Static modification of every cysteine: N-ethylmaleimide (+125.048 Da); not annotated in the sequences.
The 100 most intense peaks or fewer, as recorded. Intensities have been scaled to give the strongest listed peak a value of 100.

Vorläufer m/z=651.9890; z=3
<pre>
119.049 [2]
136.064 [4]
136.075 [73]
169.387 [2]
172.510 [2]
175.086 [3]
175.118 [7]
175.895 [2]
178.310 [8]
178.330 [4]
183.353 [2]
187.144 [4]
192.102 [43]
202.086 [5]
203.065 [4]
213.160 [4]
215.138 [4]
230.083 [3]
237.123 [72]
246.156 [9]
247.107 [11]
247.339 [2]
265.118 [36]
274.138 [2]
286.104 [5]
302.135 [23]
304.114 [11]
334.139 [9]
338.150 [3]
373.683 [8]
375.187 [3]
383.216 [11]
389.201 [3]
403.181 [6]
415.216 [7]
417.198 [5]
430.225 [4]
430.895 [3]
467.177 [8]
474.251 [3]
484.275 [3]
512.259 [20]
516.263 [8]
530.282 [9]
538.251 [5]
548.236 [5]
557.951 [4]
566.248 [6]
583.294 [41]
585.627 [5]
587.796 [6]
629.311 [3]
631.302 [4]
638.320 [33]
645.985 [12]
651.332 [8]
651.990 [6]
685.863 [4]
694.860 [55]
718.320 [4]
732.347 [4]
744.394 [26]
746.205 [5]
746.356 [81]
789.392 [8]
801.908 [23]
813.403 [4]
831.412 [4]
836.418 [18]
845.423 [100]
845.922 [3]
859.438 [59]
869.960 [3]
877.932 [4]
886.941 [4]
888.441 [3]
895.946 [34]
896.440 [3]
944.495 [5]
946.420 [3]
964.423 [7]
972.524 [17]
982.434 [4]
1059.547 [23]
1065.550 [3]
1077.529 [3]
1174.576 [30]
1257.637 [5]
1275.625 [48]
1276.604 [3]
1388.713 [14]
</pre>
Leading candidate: YTSDVLTDSLLYAEHAR 99%
Mods: none; Chemical formula: C86H132N22O30; Monoisotopic mass: 1952.9480 Da; Precursor mass error: -1.4 ppm; Explained intensity: 84%; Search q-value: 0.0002
Interpreted peaks: y1 175.12 | y2 246.16 | y3 383.22 | y4 512.26 | y5 583.29 | y6 746.36 | y6(2+) 373.68 | y7 859.44 | y7(2+) 430.23 | y8 972.52 | y9 1059.55 | y9(2+) 530.28 | y10 1174.58 | y10(2+) 587.80 | y11 1275.63 | y11(2+) 638.32 | y12 1388.71 | y12(2+) 694.86 | y13(2+) 744.39 | y14(2+) 801.91 | y15(2+) 845.42 | y16(2+) 895.95 | b2 265.12 | b4 467.18 | b5 566.25 | b9 982.43 | y11-18(2+) 629.31 | y12-18(2+) 685.86 | y15-18(2+) 836.42 | y16-18(2+) 886.94 | b2-18 247.11 | b3-18 334.14 | b5-18 548.24 | b9-18 964.42 | a2 237.12 | a5 538.25 | precursor-18(3+) 645.99 | precursor(3+) 651.99 | internal LT-28 187.14 | internal SD 203.07 | internal VL 213.16 | internal LT 215.14 | internal TSD-18 286.10 | internal SDV 302.14 | internal TSD 304.11 | internal TSDV 403.18 | internal SDVL 415.22 | internal LTDS 417.20 | Y immonium 136.08 | y15(2+)+i 845.92 | y16(2+)+i 896.44

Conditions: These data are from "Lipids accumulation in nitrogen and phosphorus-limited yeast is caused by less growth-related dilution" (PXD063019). The study covers Yarrowia lipolytica and Rhodotorula toruloides. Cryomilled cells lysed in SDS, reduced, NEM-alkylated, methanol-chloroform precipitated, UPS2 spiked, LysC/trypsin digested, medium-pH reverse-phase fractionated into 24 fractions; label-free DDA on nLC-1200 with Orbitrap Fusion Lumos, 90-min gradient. The sample: strain: IFO0880; material: cells; method: label-free data-dependent acquisition, Orbitrap Fusion Lumos. Protease used: trypsin. MS2 fragmentation method: HCD.